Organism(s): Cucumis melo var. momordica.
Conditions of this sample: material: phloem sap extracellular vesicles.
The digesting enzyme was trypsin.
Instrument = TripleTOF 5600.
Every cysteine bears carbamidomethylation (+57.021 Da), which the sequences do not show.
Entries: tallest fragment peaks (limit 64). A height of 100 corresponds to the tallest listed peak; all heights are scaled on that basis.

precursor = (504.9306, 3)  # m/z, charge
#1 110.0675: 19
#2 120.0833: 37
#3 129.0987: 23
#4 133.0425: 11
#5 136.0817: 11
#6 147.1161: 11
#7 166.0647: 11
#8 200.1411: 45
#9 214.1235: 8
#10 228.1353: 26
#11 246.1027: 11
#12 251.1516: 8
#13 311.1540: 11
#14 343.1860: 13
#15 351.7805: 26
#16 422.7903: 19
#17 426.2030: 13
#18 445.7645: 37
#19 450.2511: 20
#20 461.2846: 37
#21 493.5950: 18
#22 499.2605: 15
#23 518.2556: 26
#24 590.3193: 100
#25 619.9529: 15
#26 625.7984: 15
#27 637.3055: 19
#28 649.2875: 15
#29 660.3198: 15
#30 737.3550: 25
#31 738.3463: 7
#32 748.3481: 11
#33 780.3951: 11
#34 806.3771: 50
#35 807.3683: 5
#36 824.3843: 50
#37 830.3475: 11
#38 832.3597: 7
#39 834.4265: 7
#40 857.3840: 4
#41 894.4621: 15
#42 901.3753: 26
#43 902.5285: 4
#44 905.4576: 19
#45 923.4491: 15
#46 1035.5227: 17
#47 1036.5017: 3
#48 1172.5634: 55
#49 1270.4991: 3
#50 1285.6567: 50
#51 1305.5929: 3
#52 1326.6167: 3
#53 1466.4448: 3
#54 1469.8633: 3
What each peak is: a2 200.1411, b2 228.1353, IH internal 251.1516, y4 461.2846, precursor-NH3+++ 499.2605, y10++ 518.2556, y5 590.3193, b7 737.3550, b8-H2O 806.3771, b8-NH3 807.3683, b8 824.3843, b9-H2O 905.4576, b9 923.4491, y10 1035.5227, y11 1172.5634, y12 1285.6567
Leading candidate: NIIHGSDSVESARK
Confidence: 99%
Mods: none; Formula: C62H105N21O23; Theoretical neutral mass: 1511.7692 Da; From protein: Nucleoside diphosphate kinase (E5676_scaffold291G00140, A0A5A7TZ01); Location: 112-125; Species: Cucumis melo; Measured neutral mass: 1511.770 Da; Order not fixed by the main ion series: N1-I2, G5-D7, S11-K14